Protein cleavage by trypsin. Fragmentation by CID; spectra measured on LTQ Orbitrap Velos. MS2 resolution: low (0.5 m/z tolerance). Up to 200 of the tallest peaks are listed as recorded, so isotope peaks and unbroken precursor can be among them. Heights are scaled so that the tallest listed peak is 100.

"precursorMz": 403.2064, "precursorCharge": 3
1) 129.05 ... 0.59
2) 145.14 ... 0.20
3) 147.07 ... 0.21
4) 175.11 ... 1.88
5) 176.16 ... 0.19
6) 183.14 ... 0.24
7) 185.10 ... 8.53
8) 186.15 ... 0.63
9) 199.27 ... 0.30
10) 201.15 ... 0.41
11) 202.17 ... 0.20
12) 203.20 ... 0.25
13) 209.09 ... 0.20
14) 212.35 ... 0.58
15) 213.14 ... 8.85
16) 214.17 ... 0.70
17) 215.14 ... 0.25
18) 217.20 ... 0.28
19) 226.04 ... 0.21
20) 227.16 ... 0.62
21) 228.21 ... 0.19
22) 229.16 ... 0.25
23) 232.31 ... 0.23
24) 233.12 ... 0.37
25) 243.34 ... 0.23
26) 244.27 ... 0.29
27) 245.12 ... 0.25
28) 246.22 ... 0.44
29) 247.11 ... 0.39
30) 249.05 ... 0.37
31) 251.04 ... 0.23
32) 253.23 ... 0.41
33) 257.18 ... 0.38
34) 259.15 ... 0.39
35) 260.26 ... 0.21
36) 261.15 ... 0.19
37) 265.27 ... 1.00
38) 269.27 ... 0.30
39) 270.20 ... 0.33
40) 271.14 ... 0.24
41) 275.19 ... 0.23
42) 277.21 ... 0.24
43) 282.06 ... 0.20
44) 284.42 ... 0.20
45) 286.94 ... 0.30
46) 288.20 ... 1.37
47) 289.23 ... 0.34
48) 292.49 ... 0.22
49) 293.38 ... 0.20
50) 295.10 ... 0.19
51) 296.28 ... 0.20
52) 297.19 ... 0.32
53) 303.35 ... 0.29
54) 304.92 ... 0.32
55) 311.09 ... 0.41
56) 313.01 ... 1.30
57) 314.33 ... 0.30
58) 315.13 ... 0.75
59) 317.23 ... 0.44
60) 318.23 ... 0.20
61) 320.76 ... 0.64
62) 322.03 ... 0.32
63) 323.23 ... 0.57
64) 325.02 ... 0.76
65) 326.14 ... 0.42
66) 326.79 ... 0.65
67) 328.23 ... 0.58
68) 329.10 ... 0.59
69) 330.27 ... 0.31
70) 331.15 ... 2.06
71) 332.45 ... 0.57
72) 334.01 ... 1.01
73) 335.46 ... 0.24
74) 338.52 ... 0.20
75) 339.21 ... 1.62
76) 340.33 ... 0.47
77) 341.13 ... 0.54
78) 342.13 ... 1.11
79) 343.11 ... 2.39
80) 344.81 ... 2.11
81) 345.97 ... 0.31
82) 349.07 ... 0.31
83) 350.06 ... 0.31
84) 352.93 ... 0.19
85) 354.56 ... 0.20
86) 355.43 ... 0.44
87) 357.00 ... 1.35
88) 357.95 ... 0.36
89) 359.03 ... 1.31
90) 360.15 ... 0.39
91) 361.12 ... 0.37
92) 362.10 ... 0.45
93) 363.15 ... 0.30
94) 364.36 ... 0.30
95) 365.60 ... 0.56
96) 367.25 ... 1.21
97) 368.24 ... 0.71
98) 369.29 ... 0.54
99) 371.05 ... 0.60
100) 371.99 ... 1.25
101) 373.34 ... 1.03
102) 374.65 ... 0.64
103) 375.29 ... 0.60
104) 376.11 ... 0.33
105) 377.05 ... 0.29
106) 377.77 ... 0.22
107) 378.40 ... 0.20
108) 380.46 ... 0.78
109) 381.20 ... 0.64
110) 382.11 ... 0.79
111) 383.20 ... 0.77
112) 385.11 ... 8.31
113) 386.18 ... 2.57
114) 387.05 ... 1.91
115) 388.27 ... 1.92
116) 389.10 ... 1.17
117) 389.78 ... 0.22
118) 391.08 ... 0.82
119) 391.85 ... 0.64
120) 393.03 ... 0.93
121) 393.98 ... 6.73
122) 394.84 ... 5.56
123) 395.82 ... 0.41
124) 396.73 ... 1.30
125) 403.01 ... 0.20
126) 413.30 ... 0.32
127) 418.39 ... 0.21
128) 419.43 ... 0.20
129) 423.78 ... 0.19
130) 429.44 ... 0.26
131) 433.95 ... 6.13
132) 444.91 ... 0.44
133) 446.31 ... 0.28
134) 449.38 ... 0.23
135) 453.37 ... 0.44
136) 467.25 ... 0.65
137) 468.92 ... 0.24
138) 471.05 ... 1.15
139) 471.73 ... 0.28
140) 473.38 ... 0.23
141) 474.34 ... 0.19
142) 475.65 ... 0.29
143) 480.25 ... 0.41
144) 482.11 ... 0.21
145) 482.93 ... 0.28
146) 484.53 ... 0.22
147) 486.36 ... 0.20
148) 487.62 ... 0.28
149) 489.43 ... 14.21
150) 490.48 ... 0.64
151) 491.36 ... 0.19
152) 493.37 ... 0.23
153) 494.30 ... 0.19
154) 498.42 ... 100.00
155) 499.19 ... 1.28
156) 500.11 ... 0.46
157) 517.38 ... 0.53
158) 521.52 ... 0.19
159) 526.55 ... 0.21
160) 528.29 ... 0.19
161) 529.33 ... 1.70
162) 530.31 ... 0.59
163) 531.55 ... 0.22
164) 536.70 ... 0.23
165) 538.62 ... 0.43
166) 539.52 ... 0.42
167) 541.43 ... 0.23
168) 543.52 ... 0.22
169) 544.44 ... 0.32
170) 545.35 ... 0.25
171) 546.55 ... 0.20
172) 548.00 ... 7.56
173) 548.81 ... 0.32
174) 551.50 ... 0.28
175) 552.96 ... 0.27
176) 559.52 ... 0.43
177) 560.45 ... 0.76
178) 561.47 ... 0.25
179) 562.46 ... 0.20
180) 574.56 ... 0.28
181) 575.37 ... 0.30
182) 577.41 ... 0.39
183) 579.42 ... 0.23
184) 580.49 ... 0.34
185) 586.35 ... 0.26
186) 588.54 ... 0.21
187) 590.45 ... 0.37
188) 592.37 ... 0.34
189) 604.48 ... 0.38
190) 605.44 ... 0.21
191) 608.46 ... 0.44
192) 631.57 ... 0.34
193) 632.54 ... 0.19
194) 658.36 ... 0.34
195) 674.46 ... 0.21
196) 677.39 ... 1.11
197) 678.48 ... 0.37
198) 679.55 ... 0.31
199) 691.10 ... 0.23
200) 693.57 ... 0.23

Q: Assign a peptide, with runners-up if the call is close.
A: {"LVEAEHPAADR": 0.99}

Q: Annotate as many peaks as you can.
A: y_9²⁺ = 498.42 | y_9-H2O²⁺ = 489.43 | b_2 = 213.14 | a_2 = 185.10 | a_4 = 385.11 | y_10²⁺ = 548.00 | y_8²⁺ = 433.95 | y_3-H2O = 343.11 | b_6-H2O²⁺ = 331.15

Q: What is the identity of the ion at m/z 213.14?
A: m/z 213.14 represents b_2, namely the first 2 residues (LV), charge 1+.

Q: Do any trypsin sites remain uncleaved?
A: No.

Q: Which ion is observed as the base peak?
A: That peak, m/z 498.42, is y_9²⁺: the last 9 residues (EAEHPAADR), charge 2+.